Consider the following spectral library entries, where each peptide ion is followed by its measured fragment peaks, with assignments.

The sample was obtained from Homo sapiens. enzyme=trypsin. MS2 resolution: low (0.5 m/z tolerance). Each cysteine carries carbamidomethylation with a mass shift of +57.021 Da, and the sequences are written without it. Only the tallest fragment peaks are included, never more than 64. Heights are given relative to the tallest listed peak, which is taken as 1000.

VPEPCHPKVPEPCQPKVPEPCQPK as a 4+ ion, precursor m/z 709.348
169.16 ... 138 a2
197.08 ... 110 b2
199.11 ... 309
226.15 ... 218 y2-H2O
227.08 ... 443 y2-NH3
244.15 ... 215 y2
258.01 ... 83
298.39 ... 79
325.27 ... 130
326.15 ... 112
386.12 ... 111
395.17 ... 100 a4
423.65 ... 104
453.16 ... 92
464.21 ... 95
473.18 ... 148 b8(2+)
612.35 ... 110
628.03 ... 121
628.55 ... 73
629.23 ... 214 y5
630.27 ... 118
631.09 ... 83
645.47 ... 101
665.70 ... 99
666.30 ... 75
684.67 ... 398 b12(2+)
685.11 ... 344
688.49 ... 136
692.26 ... 88 a6
701.24 ... 148
703.00 ... 103
720.27 ... 106 b6
782.90 ... 304 y13(2+)
783.47 ... 168
784.05 ... 189
828.49 ... 117 b14(2+)
837.33 ... 1000 y21(3+)
838.10 ... 522
855.37 ... 443 y7
856.30 ... 104 y7 M+1
856.66 ... 80
874.21 ... 96
874.63 ... 77
880.17 ... 177 y22(3+)
880.61 ... 112
895.87 ... 243
896.35 ... 284 y15(2+)
896.79 ... 112
897.11 ... 88
897.44 ... 75
912.59 ... 195 y23(3+)
912.96 ... 247
913.49 ... 104
927.45 ... 90 b8-H2O
937.54 ... 74
941.52 ... 75
945.37 ... 190 b8 or y16(2+)
946.12 ... 149
946.59 ... 77
954.45 ... 104 y8
1057.96 ... 73
1058.48 ... 188 y18(2+)
1059.06 ... 74
1179.54 ... 95 y10
Est. probability: 0.99